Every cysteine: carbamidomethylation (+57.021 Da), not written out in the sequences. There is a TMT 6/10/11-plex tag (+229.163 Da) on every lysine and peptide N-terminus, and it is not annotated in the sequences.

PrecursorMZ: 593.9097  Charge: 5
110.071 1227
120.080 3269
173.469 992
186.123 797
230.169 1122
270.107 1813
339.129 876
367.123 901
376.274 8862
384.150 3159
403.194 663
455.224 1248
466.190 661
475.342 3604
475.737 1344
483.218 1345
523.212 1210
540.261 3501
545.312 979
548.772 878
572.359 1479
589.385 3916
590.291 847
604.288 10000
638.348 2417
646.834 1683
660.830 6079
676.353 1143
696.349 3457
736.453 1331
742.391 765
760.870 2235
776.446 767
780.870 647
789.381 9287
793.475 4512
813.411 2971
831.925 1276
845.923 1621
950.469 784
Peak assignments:
y1 +K 376.274
y2 +V 475.342
y3 +N 589.385
y4 +F 736.453
y5 +G 793.475
y10^2 638.348
b3 +SVE 545.312
b4 +M 676.353
b5 +H 813.411
b6 +H 950.469
b6^2 475.737
b7^2 +E 540.261
b8^2 +Q 604.288
b8^3 403.194
b9^2 +L 660.830
b10^2 +A 696.349
b11^2 +E 760.870
b12^2 +G 789.381
b13^2 +L 845.923
y3-NH3 572.359
y5-NH3 776.446
b12-NH3^2 780.870
internal-PGD 270.107
internal-PGDN 384.150
internal-PGDNV 483.218
immonium H 110.071
immonium F 120.080
whole tag 230.169
Candidate: SVEMHHEQLAEGLPGDNVGFNVK
Confidence in the match: high
Elemental formula: C124[13C]8H207N33[15N]2O40S
Calculated monoisotopic mass: 2964.5169 Da
Bonds covered: 16 of 22
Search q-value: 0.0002
Source protein: Elongation factor 1-alpha (CTHT_0012210, G0S136)
Protein positions: 290-312
Protein's organism: Chaetomium thermophilum

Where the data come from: In terms of species, the sample is from Thermochaetoides thermophila. Experimental condition: strain: CGMCC 3.17990; material: mycelium; medium: CCM medium; time: 3 days growth; temperature: 30, 50 and 55 °C mixed in one TMT set; fraction: 14. Proteins were proteolysed with trypsin. Acquisition details: instrument Q Exactive Plus, fragmentation HCD.